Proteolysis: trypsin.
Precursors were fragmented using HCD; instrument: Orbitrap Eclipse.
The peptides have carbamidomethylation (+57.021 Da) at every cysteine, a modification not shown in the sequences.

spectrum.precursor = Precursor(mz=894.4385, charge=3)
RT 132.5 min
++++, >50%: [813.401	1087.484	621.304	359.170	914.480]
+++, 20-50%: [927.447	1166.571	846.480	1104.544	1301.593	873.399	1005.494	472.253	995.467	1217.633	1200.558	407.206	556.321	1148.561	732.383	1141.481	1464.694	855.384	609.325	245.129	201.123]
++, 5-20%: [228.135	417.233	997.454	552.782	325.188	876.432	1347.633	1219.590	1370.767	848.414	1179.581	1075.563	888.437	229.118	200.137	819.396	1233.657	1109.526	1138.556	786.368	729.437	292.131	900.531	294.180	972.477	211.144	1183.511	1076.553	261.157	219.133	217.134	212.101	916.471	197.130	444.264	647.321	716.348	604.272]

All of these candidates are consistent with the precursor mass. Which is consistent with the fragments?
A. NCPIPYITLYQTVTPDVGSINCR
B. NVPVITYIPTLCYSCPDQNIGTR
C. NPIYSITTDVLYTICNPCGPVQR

C, i.e. NPIYSITTDVLYTICNPCGPVQR.

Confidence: 0.99
Ions assigned: 556.321 -> y5, 716.348 -> y6, 813.401 -> y7, 407.206 -> y7^2+, 927.447 -> y8, 1087.484 -> y9, 1200.558 -> y10, 1301.593 -> y11, 1464.694 -> y12, 212.101 -> b2, 325.188 -> b3, 1005.494 -> b9, 1104.544 -> b10, 1217.633 -> b11, 888.437 -> p-H2O^3+